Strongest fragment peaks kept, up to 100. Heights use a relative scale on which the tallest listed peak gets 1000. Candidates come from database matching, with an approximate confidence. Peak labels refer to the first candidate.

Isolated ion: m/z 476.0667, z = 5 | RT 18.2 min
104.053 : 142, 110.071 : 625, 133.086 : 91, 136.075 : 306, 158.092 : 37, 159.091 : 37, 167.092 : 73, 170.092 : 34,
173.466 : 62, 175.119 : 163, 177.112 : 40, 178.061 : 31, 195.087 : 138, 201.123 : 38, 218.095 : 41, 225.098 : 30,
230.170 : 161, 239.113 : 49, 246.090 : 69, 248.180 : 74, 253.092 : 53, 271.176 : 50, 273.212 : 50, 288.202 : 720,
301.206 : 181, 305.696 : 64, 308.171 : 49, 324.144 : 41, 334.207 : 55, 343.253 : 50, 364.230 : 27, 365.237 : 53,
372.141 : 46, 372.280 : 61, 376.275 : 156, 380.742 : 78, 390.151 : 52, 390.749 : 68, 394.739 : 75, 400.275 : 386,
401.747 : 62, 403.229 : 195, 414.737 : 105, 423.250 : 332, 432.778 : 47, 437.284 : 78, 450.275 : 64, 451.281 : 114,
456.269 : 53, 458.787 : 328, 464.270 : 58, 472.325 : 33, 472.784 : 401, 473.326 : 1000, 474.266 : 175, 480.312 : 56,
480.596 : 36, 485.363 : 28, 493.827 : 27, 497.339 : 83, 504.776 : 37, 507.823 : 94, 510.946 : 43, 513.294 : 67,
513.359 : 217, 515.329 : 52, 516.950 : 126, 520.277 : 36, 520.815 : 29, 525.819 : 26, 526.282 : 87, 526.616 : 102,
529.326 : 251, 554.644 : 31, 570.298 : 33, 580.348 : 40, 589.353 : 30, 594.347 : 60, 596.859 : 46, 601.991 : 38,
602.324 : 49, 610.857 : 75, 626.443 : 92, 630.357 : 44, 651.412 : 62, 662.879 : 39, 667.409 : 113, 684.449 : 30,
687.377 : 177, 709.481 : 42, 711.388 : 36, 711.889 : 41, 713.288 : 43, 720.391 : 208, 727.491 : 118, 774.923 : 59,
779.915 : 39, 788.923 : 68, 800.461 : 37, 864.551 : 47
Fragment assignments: 175.119 y(1), 288.202 y(2), 403.229 y(3), 474.266 y(4), 630.357 y(6), 687.377 y(7), 800.461 y(8), 301.206 b(1), 400.275 b(2), 513.359 b(3), 626.443 b(4), 727.491 b(5), 864.551 b(6), 432.778 b(6)++, 525.819 b(7)++, 594.347 b(8)++, 662.879 b(9)++, 720.391 b(10)++, 480.596 b(10)+++, 788.923 b(11)++, 526.282 b(11)+++, 601.991 b(14)+++, 158.092 y(1)-NH3, 271.176 y(2)-NH3, 709.481 b(5)-H2O, 711.388 b(10)-H2O++, 779.915 b(11)-H2O++, 273.212 a(1), 372.280 a(2), 485.363 a(3), 308.171 HIG internal, 390.151 HHD internal, 110.071 H immonium, 159.091 W immonium, 230.170 cleaved tag, 526.616 b(11)+++ isotope, 602.324 b(14)+++ isotope, 711.889 b(10)-H2O++ isotope
Proposed peptide: [+229.1629]-AVILTHWHHDHIGGVADLR
Posterior probability: 0.90
Alternatives: none
Calculated mass: 2375.2814 Da | Explained intensity: 43% | Bonds covered: 18 of 18 | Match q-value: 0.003 | Protein match: Metallo-beta-lactamase domain-containing protein (CTHT_0048770, G0SB38) | Location: 82-100 | Stretches of unproven order: none

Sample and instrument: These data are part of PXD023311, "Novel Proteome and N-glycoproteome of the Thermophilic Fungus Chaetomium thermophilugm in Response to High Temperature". In terms of species, the sample is from Thermochaetoides thermophila. The sample: strain: CGMCC 3.17990; material: mycelium; medium: CCM medium; time: 3 days growth; temperature: 30, 50 and 55 °C mixed in one TMT set; fraction: 14. Enzyme used for proteolysis: trypsin. Spectra were acquired by HCD fragmentation; the instrument was Q Exactive Plus.